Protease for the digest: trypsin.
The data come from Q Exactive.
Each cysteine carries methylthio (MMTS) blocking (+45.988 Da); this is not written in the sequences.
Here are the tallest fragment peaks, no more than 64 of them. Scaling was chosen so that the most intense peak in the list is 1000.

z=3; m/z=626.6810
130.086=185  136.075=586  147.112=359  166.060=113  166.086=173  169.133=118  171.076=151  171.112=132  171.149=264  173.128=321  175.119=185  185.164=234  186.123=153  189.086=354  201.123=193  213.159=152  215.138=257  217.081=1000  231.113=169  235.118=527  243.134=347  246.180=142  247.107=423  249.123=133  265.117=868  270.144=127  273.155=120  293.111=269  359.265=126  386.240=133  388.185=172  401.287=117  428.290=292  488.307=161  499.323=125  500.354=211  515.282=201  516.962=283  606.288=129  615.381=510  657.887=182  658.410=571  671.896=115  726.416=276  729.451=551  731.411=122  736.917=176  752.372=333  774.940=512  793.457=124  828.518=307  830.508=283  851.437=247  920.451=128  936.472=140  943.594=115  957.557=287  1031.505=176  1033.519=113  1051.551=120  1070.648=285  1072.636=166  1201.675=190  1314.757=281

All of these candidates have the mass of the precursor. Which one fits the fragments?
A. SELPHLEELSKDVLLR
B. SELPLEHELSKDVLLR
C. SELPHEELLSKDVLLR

It is A, SELPHLEELSKDVLLR.

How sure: 99%
Annotation: {"y1 +R": 175.119, "y3 +LL": 401.287, "y4 +V": 500.354, "y5 +D": 615.381, "y7 +SK": 830.508, "y8 +L": 943.594, "y9 +E": 1072.636, "y10 +E": 1201.675, "y11 +L": 1314.757, "y11^2+": 657.887, "y12^2+ +H": 726.416, "y13^2+ +P": 774.940, "y13^3+": 516.962, "b2 +SE": 217.081, "a2": 189.086, "int PHLEE": 606.288}